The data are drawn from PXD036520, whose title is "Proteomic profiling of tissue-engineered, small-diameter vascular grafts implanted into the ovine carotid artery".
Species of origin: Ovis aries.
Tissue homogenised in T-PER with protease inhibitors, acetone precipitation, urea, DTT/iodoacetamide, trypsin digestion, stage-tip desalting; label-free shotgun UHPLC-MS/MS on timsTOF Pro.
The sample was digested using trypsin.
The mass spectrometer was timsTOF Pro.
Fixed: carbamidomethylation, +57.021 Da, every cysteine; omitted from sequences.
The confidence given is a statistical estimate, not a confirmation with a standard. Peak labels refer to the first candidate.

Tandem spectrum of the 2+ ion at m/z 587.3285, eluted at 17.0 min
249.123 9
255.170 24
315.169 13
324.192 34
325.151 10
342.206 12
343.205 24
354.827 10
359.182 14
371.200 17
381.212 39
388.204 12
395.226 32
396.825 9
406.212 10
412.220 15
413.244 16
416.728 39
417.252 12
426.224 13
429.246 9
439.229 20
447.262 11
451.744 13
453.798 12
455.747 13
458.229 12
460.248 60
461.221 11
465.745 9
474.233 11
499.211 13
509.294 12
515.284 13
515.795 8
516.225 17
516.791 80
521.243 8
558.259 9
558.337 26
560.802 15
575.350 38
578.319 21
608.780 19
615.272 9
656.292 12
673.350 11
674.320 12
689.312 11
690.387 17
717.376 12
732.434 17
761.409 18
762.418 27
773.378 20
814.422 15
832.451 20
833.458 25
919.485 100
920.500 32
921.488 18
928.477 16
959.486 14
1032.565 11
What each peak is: 447.262: y4 | 575.350: y5 +K | 690.387: y6 +D | 761.409: y7 +A | 381.212: y7^2+ | 832.451: y8 +A | 416.728: y8^2+ | 919.485: y9 +S | 460.248: y9^2+ | 1032.565: y10 +L | 516.791: y10^2+ | 255.170: b2 +(+42.01)-VL | 342.206: b3 +S | 413.244: b4 +A | 814.422: b8 | 928.477: b9 +N | 429.246: y4-H2O | 673.350: y6-NH3 | 324.192: b3-H2O | 395.226: b4-H2O | 578.319: precursor-H2O^2+ | 315.169: internal ADK
Peptide call: (+42.01)-VLSAADKSNVK
Assignment confidence: 99%
Also possible: -
Measured neutral mass: 1172.642 Da